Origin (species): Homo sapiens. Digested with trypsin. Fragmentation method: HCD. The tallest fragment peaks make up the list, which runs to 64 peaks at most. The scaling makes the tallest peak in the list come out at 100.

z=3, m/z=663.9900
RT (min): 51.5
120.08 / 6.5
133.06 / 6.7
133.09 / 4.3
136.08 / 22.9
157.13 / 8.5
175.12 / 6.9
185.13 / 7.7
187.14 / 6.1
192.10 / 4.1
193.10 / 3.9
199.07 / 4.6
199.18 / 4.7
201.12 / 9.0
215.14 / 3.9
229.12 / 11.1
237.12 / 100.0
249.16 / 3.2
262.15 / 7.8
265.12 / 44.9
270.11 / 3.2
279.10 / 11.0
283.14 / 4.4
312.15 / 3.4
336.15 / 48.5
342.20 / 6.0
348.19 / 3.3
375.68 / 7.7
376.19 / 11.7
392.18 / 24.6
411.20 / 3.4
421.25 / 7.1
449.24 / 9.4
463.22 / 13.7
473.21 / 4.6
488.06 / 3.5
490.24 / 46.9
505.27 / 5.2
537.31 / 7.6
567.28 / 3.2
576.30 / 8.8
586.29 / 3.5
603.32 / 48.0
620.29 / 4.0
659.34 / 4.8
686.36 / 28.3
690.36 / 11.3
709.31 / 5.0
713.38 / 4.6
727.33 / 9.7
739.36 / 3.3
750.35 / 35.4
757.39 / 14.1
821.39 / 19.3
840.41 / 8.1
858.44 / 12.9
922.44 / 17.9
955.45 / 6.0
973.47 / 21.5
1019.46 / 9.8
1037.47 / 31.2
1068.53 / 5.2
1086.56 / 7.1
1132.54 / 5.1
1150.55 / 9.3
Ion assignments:
175.12  y1 +R
262.15  y2 +S
376.19  y3 +N
490.24  y4 +N
603.32  y5 +I
750.35  y6 +M(ox)
375.68  y6^2+
821.39  y7 +A
411.20  y7^2+
922.44  y8 +T
1037.47  y9 +D
1150.55  y10 +L
265.12  b2 +TY
336.15  b3 +A
449.24  b4 +I
727.33  b6 +YD
840.41  b7 +L
1068.53  b9 +LD
473.21  y4-NH3
586.29  y5-NH3
686.36  y6-CH4SO
757.39  y7-CH4SO
858.44  y8-CH4SO
973.47  y9-CH4SO
1019.46  y9-H2O
1086.56  y10-CH4SO
1132.54  y10-H2O
709.31  b6-H2O
237.12  a2
157.13  int AI-CO
185.13  int AI
201.12  int DL-CO
229.12  int DL
279.10  int YD
342.20  int DLL
348.19  int YAI
392.18  int IYD
463.22  int AIYD
505.27  int IYDL
136.08  immonium Y
Candidates, best first:
1. TYAIYDLLDTAM(ox)INNSR (99%)
Error: -1.6 ppm; Observed mass: 1988.948 Da; Residues the ladder does not order: T1-Y2, Y5-D6